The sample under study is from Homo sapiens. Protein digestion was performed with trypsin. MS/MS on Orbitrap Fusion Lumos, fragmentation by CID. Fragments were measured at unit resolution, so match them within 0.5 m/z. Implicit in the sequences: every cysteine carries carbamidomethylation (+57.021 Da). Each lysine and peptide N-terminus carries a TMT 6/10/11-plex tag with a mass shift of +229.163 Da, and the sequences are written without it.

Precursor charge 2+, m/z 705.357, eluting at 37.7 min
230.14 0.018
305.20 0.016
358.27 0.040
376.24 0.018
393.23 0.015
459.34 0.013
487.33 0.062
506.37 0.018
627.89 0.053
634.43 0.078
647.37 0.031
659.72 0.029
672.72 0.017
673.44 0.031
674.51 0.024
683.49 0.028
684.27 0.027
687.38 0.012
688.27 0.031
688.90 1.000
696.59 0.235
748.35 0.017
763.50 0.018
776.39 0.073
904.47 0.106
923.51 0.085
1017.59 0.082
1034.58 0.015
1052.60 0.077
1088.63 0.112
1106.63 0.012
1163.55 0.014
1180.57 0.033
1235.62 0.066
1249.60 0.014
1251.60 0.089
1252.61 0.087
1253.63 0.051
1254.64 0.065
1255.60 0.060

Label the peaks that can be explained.
b1 358.27, a2 459.34, b2 487.33, y5 634.43, b3 647.37, prec-H2O^2 696.59, b4 776.39, b5 904.47, y7 923.51, b6 1017.59, y8-H2O 1034.58, y8 1052.60, b7 1088.63, b8 1235.62

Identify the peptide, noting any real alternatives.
{"QECEQIAFR": "99%"}